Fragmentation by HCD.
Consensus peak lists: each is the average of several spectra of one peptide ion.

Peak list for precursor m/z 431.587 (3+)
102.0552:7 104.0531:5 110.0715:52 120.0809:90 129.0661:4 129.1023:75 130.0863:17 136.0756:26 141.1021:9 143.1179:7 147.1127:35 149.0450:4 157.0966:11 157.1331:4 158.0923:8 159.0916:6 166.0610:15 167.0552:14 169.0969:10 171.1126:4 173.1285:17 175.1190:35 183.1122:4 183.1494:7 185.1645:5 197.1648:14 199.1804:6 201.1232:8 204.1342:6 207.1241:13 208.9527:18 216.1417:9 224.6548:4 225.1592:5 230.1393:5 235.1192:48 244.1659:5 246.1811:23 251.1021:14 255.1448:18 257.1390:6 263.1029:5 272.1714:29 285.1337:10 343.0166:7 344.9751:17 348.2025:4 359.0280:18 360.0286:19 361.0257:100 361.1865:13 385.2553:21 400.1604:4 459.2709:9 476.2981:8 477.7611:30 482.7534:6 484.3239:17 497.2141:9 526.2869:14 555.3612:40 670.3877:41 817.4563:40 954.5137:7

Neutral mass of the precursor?
1291.739 Da, which is the difference m/z − 1.00728 multiplied by 3.

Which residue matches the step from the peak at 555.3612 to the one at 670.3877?
The spacing comes out at 115.0265. That corresponds to aspartate (D), residue mass 115.0269.

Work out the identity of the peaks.
110.0715 immonium H, 120.0809 immonium F, 143.1179 internal AV-CO, 158.0923 y1-NH3+, 171.1126 internal AV, 175.1190 y1+, 207.1241 internal PH-CO, 225.1592 b2-NH3+, 230.1393 b4-NH3++, 235.1192 internal PH, 255.1448 y2-NH3+, 257.1390 internal HF-CO, 263.1029 internal FD, 272.1714 y2+, 285.1337 internal HF, 348.2025 internal LPH, 361.1865 b6-NH3++, 385.2553 y3+, 400.1604 internal HFD, 459.2709 b4-NH3+, 476.2981 b4+, 477.7611 y8++, 484.3239 y4+, 497.2141 internal PHFD, 526.2869 y9++, 555.3612 y5+, 670.3877 y6+, 817.4563 y7+, 954.5137 y8+

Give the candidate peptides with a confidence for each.
1. KLPHFDAVIPR [0.99]

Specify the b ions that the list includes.
b4.